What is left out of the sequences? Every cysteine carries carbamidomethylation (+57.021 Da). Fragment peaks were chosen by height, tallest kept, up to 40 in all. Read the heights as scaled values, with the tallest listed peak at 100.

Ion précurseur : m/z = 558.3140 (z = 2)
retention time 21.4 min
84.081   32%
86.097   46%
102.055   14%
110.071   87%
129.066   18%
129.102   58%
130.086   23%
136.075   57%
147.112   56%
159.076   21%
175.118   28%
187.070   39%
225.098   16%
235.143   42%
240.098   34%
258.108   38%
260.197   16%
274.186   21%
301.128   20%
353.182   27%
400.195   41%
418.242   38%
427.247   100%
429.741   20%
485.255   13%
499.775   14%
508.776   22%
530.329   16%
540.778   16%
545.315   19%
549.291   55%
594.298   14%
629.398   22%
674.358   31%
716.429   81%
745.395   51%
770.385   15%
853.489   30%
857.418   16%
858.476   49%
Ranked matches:
1. VYHSVAAQLK, secure
Calculated mass: 1114.6135 Da
Bonds covered: 7 of 9
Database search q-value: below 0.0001
Measured neutral mass: 1114.613 Da
Order not shown by the fragments: A6-Q8
Peak assignments: 147.112 -> y1+, 260.197 -> y2+, 530.329 -> y5+, 629.398 -> y6+, 716.429 -> y7+, 853.489 -> y8+, 427.247 -> y8++, 508.776 -> y9++, 400.195 -> b3+, 485.255 -> b9++, 129.102 -> y1-H2O+, 130.086 -> y1-NH3+, 418.242 -> y8-H2O++, 499.775 -> y9-H2O++, 235.143 -> a2+, 225.098 -> HS internal, 301.128 -> YH internal, 84.081 -> imm. K-NH3, 86.097 -> imm. L/I, 110.071 -> imm. H, 136.075 -> imm. Y

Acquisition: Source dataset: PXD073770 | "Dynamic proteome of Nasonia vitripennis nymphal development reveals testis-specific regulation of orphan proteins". The sample was obtained from Nasonia vitripennis. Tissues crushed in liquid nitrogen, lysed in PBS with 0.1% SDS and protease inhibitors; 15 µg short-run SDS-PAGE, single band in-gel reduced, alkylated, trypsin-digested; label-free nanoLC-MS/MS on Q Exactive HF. The proteins had been digested by trypsin. Instrument used: Q Exactive HF.